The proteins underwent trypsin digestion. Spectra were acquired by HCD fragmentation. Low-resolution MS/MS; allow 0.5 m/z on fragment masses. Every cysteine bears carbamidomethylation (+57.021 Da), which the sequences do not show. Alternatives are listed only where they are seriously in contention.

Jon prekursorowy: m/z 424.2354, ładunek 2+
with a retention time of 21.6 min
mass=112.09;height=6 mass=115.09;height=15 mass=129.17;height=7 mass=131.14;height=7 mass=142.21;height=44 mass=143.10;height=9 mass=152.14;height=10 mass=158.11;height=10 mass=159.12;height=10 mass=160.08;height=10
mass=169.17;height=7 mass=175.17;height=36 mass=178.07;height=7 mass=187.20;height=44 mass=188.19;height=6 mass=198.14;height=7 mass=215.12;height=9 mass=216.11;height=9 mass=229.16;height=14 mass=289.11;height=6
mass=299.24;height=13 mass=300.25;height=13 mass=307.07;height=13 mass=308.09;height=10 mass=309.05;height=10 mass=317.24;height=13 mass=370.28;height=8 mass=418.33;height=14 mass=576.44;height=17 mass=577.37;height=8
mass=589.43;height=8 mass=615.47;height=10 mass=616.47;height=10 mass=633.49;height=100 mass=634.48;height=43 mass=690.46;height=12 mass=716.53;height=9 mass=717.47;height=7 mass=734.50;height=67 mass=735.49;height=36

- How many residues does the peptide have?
  9 residues.

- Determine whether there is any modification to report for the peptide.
  No modification to report.

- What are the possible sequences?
  ITGGTTAAR (0.99)

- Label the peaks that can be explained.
  175.17 y1+, 317.24 y3+, 418.33 y4+, 576.44 y6+, 633.49 y7+, 734.50 y8+, 215.12 b2+, 158.11 y1-NH3+, 229.16 y2-NH3+, 299.24 y3-H2O+, 198.14 b2-NH3+, 187.20 a2+, 577.37 y6+ isotope, 634.48 y7+ isotope, 735.49 y8+ isotope

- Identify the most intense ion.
  m/z 633.49, ion y7+, the last 7 residues (GGTTAAR), charge 1+.

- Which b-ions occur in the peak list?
  b2.

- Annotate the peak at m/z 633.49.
  m/z 633.49, ion y7+, the last 7 residues (GGTTAAR), charge 1+.